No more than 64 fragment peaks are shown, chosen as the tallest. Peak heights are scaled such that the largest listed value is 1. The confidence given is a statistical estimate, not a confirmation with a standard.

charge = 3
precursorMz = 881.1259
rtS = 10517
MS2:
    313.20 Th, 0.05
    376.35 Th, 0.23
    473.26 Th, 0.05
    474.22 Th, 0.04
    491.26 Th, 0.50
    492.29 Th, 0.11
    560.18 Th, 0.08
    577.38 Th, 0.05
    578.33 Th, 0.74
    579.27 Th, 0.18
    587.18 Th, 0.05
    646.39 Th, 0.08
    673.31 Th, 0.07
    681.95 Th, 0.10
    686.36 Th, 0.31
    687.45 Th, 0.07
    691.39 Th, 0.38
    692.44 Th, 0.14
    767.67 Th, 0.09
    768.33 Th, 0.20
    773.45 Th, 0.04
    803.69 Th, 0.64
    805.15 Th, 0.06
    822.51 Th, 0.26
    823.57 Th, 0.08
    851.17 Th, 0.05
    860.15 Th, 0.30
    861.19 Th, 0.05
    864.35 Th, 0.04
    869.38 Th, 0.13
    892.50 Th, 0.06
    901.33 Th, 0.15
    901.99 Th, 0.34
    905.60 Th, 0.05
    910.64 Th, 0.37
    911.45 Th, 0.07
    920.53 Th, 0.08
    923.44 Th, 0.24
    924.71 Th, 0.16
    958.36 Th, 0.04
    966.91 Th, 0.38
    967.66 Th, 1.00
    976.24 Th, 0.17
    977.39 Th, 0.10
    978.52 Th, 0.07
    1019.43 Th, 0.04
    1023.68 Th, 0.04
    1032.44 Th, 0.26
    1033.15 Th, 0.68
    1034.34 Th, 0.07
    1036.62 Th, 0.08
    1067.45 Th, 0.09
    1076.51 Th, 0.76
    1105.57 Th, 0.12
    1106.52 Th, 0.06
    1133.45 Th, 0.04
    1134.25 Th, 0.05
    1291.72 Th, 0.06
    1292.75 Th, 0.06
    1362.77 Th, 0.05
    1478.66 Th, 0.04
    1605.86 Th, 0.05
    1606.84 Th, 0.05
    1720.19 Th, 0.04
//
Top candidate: (tmt)-DELVSGFQWADGALTMLSDK(tmt) [very high, 99%]
Bond coverage: 14 of 19 | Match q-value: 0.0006 | Stretches of unproven order: D1-L3, G6-Q8, D11-G12
Annotated peaks:
| m/z | ion |
|---|---|
| 376.35 | y1+ |
| 491.26 | y2+ |
| 578.33 | y3+ |
| 691.39 | y4+ |
| 822.51 | y5+ |
| 923.44 | y6+ |
| 1036.62 | y7+ |
| 587.18 | b3+ |
| 686.36 | b4+ |
| 773.45 | b5+ |
| 1105.57 | b8+ |
| 1291.72 | b9+ |
| 1362.77 | b10+ |
| 681.95 | b10++ |
| 768.33 | b12++ |
| 1605.86 | b13+ |
| 803.69 | b13++ |
| 860.15 | b14++ |
| 910.64 | b15++ |
| 976.24 | b16++ |
| 1032.44 | b17++ |
| 1076.51 | b18++ |
| 1133.45 | b19++ |
| 473.26 | y2-H2O+ |
| 901.33 | b15-H2O++ |
| 966.91 | b16-H2O++ |
| 1023.68 | b17-H2O++ |
| 1067.45 | b18-H2O++ or b18-NH3++ |
| 492.29 | y2+ iso1 |
| 579.27 | y3+ iso1 |
| 687.45 | b4+ iso1 |
| 692.44 | y4+ iso1 |
| 823.57 | y5+ iso1 |
| 1106.52 | b8+ iso1 |
| 1292.75 | b9+ iso1 |
| 1606.84 | b13+ iso1 |

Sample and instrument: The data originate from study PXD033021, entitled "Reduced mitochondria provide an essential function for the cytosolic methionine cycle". Organism: Paratrimastix pyriformis. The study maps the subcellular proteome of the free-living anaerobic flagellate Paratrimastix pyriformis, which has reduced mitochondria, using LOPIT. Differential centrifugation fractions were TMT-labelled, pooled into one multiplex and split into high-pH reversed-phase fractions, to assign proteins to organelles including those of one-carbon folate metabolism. Recorded for this sample: material: cells; tmt channels: differential centrifugation subcellular fractions (LOPIT). The proteins had been digested by trypsin. Setup: Orbitrap Fusion, CID. Fragment masses are of low resolution, good to about 0.5 m/z.